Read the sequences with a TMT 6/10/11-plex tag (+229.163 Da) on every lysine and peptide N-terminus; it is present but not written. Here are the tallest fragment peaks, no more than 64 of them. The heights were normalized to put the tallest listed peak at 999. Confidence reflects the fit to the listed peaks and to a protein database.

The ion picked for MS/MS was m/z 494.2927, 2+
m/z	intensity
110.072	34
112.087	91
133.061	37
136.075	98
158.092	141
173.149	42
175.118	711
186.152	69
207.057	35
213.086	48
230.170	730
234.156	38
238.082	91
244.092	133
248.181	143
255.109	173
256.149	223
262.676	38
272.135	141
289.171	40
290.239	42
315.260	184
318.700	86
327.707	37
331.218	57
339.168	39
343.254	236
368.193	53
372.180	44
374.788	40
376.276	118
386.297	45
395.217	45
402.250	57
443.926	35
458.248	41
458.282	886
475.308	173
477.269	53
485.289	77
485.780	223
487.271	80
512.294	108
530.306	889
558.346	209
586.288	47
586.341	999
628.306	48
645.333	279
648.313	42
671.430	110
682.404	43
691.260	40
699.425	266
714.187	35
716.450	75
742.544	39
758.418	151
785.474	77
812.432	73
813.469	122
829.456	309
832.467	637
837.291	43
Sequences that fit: {"LDGAINR": "45%", "LDGALNR": "45%"}
These differ only by I and L, which have the same mass.
Precursor neutral mass: 986.571 Da
Ion assignments for the first candidate: imm. R-NH3 = 112.087 | y1-NH3 = 158.092 | y1 = 175.118 | cleaved tag = 230.170 | int DGA = 244.092 | y2-NH3 = 272.135 | a1 = 315.260 | b1 = 343.254 | y3 = 402.250 | b2 = 458.282 | precursor-H2O 2+ = 485.289 | precursor-NH3 2+ = 485.780 | y5 = 530.306 | a4 = 558.346 | b4 = 586.341 | y6-NH3 = 628.306 | y6 = 645.333 | a5 = 671.430 | b5 = 699.425 | a6 = 785.474 | b6 = 813.469

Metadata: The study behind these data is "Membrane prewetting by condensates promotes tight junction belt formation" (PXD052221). Sample species: Canis lupus familiaris. Recorded for this sample: strain: MDCK-II. Digestion: trypsin. What were the spectra measured on? Orbitrap Fusion Lumos.